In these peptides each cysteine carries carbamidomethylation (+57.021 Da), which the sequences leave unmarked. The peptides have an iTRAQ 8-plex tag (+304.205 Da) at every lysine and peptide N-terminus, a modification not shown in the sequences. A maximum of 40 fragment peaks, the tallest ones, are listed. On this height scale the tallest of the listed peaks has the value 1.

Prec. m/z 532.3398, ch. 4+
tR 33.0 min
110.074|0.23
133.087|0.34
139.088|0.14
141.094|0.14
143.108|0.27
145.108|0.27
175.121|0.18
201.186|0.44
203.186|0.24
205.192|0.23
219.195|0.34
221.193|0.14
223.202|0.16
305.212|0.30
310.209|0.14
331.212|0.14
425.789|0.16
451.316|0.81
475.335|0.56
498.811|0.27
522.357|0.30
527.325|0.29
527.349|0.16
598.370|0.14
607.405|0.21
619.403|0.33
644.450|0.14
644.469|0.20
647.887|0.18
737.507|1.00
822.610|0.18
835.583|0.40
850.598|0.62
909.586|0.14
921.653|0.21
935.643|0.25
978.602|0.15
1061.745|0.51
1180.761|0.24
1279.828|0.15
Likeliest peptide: VLIRPLPSVLDPAK - likely, 75% or something unlisted - unlikely, 25%
Neutral mass: 2125.330 Da
Fragment annotation:
110.074|0.23 <?>
133.087|0.34 <?>
139.088|0.14 <?>
141.094|0.14 <?>
143.108|0.27 <?>
145.108|0.27 <?>
175.121|0.18 <?>
201.186|0.44 <?>
203.186|0.24 <?>
205.192|0.23 <?>
219.195|0.34 <?>
221.193|0.14 <?>
223.202|0.16 <?>
305.212|0.30 <whole tag>
310.209|0.14 <y3^2>
331.212|0.14 <?>
425.789|0.16 <?>
451.316|0.81 <y1>
475.335|0.56 <?>
498.811|0.27 <?>
522.357|0.30 <y2>
527.325|0.29 <?>
527.349|0.16 <?>
598.370|0.14 <?>
607.405|0.21 <?>
619.403|0.33 <y3>
644.450|0.14 <?>
644.469|0.20 <?>
647.887|0.18 <?>
737.507|1.00 <?>
822.610|0.18 <?>
835.583|0.40 <?>
850.598|0.62 <?>
909.586|0.14 <?>
921.653|0.21 <?>
935.643|0.25 <?>
978.602|0.15 <?>
1061.745|0.51 <?>
1180.761|0.24 <b8>
1279.828|0.15 <b9>

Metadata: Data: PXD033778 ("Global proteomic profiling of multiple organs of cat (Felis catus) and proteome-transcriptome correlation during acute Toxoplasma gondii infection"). The sample material stems from Felis catus. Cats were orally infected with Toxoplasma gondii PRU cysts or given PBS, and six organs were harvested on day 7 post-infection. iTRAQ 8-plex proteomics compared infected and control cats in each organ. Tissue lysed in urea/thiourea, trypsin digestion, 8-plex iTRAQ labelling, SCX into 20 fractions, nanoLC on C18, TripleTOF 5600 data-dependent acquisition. The sample: time: 7 days post-infection. The digestion used trypsin. The spectra were recorded on TripleTOF 5600.